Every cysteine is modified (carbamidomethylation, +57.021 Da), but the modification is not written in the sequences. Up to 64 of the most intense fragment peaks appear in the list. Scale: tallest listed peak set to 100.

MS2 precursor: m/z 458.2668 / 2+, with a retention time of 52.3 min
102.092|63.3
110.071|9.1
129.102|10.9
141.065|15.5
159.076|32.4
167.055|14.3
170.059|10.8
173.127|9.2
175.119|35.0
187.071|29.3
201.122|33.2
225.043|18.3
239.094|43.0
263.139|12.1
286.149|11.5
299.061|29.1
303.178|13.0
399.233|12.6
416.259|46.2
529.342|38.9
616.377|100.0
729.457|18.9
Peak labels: 175.119 [y(1) +R] | 303.178 [y(2) +Q] | 416.259 [y(3) +L] | 529.342 [y(4) +I] | 616.377 [y(5) +S] | 729.457 [y(6) +L] | 187.071 [b(2) +AD] | 286.149 [y(2)-NH3] | 399.233 [y(3)-NH3] | 159.076 [a(2)] | 173.127 [internal LS-CO] | 201.122 [internal LS]
Proposed peptides:
1) ADLSILQR: 99%
PTMs: none
Chemical formula: C39H70N12O13
Theoretical neutral mass: 914.5185 Da
Bonds covered: 6 of 7
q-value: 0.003
Precursor neutral mass: 914.519 Da

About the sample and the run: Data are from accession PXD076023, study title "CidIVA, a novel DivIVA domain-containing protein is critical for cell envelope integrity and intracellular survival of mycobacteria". Sample conditions: organism: Mycobacterium smegmatis; material: cell lysate immunoprecipitate; treatment: anti-FLAG pull-down; time: 12 h growth. Digestion enzyme: trypsin. MS instrument: orbitrap | fragmentation: HCD.